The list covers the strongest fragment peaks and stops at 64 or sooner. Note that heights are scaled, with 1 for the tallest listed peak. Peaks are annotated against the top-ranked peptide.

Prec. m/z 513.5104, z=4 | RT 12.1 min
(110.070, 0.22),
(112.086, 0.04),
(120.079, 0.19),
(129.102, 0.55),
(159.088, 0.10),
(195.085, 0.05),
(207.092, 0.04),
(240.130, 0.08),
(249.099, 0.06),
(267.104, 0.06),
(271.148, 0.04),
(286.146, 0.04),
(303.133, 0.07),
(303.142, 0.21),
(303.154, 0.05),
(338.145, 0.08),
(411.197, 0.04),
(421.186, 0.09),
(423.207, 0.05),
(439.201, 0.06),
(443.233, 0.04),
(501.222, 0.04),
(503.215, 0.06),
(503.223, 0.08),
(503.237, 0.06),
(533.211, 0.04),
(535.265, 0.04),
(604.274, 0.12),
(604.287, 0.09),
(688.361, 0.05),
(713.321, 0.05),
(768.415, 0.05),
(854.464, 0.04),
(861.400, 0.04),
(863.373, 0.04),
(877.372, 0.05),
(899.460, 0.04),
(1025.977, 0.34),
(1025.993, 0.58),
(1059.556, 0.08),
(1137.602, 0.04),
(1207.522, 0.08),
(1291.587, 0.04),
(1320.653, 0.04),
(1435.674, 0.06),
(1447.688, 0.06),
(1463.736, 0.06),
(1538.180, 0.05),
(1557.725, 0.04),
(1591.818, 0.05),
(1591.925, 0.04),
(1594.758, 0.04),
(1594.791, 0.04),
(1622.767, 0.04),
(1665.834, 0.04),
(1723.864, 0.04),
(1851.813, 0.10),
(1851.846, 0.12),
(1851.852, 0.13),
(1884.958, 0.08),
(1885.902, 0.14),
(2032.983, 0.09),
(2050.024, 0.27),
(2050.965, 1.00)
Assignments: {"110.070": "imm. H", "112.086": "imm. R-NH3", "120.079": "imm. F", "303.142": "y2", "338.145": "AEH internal", "503.223": "y4", "604.274": "b5", "861.400": "y7", "1025.993": "precursor++", "1059.556": "b8", "1291.587": "y10", "1447.688": "b11", "1557.725": "y12-H2O", "1851.852": "y14", "1885.902": "b15", "2050.965": "precursor"}
Possible identities:
1. AKEM[Oxidation]QRWIMEKTAEHF (0.60)
2. AKEMQRWIM[Oxidation]EKTAEHF (0.35)
Too few site-determining ions to place the modification firmly.
From protein: 45 kDa calcium-binding protein (SDF4, Q9BRK5); Organism: Homo sapiens; Neutral mass: 2050.012 Da

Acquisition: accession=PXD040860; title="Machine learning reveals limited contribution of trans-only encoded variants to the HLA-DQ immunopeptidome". The origin of the sample is Homo sapiens. Recorded for this sample: run type: fraction series; strain: IHW09061; material: HLA-homozygous B lymphoblastoid cells; medium: RPMI with 15% fetal bovine serum and sodium pyruvate; extract: HLA-DQ-bound peptides (SPVL3 antibody affinity eluate); fraction: RP-HPLC fraction 22. The spectra come from peptides that were not subjected to protease digestion. Run on TripleTOF 5600.